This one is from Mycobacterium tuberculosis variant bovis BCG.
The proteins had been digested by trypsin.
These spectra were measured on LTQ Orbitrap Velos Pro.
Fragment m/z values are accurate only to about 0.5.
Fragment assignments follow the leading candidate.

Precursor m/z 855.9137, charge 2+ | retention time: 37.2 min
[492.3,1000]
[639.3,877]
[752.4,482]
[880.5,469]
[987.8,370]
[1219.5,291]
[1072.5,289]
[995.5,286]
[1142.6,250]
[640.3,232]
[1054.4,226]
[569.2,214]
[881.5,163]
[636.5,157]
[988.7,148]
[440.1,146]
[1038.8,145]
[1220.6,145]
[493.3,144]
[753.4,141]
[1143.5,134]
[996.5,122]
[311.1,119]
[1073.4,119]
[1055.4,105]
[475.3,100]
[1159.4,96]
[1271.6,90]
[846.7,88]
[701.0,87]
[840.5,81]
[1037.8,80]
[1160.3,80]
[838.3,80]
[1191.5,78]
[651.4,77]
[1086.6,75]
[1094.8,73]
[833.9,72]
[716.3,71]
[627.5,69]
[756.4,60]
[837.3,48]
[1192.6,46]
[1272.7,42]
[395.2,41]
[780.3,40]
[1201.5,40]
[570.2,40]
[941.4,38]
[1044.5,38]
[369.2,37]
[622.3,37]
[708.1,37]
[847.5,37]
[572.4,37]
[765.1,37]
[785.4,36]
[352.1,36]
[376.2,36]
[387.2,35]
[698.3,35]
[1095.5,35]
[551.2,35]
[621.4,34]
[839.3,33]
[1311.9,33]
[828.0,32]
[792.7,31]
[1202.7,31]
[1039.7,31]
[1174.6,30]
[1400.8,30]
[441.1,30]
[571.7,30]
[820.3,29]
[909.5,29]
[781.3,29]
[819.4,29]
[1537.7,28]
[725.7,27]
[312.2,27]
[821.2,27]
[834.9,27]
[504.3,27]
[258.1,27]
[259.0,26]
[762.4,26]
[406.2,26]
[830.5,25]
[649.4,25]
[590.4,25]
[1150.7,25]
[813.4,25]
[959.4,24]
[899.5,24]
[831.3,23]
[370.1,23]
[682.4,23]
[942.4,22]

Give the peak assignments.
  395.2 y3 +GYR
  492.3 y4 +P
  639.3 y5 +F
  752.4 y6 +L
  880.5 y7 +K
  995.5 y8 +D
  1142.6 y9 +F
  1271.6 y10 +E
  636.5 y10++
  701.0 y11++ +E
  311.1 b3 +(pyro)-QAQ
  440.1 b4 +E
  569.2 b5 +E
  716.3 b6 +F
  831.3 b7 +D
  959.4 b8 +K
  1072.5 b9 +L
  1219.5 b10 +F
  475.3 y4-NH3
  621.4 y5-H2O
  622.3 y5-NH3
  551.2 b5-H2O
  698.3 b6-H2O
  941.4 b8-H2O
  1054.4 b9-H2O
  1201.5 b10-H2O
  1044.5 a9
  846.7 prec-H2O++
  441.1 b4 isotope
  493.3 y4 isotope
  570.2 b5 isotope
  640.3 y5 isotope
  753.4 y6 isotope
  881.5 y7 isotope
  996.5 y8 isotope
  1073.4 b9 isotope
  1143.5 y9 isotope
  1220.6 b10 isotope
  1272.7 y10 isotope

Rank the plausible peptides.
(pyro)-QAQEEFDKLFPGYR (99%)